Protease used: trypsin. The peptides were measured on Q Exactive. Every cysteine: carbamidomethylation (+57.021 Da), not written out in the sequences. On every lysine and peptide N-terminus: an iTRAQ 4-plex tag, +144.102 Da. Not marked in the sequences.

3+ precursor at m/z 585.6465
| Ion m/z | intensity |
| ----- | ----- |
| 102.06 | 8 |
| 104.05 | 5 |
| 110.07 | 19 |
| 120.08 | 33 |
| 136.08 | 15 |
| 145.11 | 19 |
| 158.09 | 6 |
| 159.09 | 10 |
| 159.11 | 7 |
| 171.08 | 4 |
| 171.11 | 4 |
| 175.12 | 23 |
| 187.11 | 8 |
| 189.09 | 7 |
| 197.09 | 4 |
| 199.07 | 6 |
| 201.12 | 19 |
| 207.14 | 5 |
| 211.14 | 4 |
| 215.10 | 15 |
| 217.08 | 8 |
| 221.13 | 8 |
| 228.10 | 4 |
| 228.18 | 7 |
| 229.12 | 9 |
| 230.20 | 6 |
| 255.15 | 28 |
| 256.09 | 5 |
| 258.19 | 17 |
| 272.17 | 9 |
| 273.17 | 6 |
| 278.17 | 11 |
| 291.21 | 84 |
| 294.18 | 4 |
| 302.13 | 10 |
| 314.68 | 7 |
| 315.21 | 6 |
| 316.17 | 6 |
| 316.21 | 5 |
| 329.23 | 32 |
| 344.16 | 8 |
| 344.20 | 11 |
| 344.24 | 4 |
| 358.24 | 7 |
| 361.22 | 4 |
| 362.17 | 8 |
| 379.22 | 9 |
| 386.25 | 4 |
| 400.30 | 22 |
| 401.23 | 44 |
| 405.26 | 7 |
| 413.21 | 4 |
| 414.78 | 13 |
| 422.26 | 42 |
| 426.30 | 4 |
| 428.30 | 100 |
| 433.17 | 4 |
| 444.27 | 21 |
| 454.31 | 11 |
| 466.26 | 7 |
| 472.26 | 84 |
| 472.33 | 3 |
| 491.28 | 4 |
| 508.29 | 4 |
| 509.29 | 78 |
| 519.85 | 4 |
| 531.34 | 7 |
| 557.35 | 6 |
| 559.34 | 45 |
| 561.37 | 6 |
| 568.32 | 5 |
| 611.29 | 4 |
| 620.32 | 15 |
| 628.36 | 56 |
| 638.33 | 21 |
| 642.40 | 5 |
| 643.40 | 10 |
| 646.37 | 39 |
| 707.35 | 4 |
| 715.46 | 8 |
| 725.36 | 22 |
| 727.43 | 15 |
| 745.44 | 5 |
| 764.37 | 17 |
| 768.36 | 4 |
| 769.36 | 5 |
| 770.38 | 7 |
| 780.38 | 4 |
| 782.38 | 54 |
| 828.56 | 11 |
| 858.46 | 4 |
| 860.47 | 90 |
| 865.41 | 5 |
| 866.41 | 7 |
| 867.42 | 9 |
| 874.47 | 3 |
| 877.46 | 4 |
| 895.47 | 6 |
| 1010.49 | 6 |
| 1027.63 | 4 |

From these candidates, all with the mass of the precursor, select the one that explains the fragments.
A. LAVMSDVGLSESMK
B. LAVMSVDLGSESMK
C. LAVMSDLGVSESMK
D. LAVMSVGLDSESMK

B

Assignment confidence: 99%
Peak labels:
- 102.06: imm E
- 104.05: imm M
- 145.11: tag ion
- 159.11: int SV-28
- 171.11: int AV
- 187.11: int SV
- 189.09: int SE-28
- 199.07: int SE-18
- 201.12: int DL-28
- 215.10: int VD
- 217.08: int SE
- 229.12: int DL
- 230.20: a(1)
- 255.15: y(3)^2
- 258.19: b(1)
- 291.21: y(1)
- 302.13: int SVD
- 329.23: b(2)
- 400.30: a(3)
- 422.26: y(2)
- 428.30: b(3)
- 433.17: int MSVD
- 491.28: y(3)-18
- 509.29: y(3)
- 531.34: a(4)
- 559.34: b(4)
- 620.32: y(4)-18
- 628.36: b(5)-18
- 638.33: y(4)
- 646.37: b(5)
- 707.35: y(5)-18
- 725.36: y(5)
- 727.43: b(6)-18
- 745.44: b(6)
- 764.37: y(6)-18
- 782.38: y(6)
- 860.47: b(7)
- 877.46: y(7)-18
- 895.47: y(7)
- 1010.49: y(8)